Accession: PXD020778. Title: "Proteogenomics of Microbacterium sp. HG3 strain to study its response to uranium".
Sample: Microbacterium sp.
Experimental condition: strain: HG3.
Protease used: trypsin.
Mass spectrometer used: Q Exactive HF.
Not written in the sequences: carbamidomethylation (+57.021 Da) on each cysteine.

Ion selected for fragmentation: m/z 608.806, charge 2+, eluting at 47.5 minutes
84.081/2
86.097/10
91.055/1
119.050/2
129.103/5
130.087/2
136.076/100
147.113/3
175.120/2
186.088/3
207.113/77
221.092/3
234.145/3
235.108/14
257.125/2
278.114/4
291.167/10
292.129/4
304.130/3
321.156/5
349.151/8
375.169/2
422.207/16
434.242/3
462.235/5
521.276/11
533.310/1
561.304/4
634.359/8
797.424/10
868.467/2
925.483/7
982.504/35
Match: AYGGAYIVMGSK
How sure: confident, 99%
Molecular formula: C55H85N13O16S; Calculated mass: 1215.5958 Da; Matched intensity: 94%; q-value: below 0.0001; Precursor neutral mass: 1215.597 Da
Peaks accounted for: 84.08 = Imm-K-NH3, 86.10 = Imm-L/I, 129.10 = y1-H2O, 130.09 = y1-NH3, 136.08 = Imm-Y, 147.11 = y1, 186.09 = int(GGA), 207.11 = a2, 221.09 = int(YG), 234.15 = y2, 235.11 = b2, 278.11 = int(YGG), 291.17 = y3, 292.13 = b3, 321.16 = a4, 349.15 = b4, 375.17 = int(VMGS), 422.21 = y4, 521.28 = y5, 634.36 = y6, 797.42 = y7, 868.47 = y8, 925.48 = y9, 982.50 = y10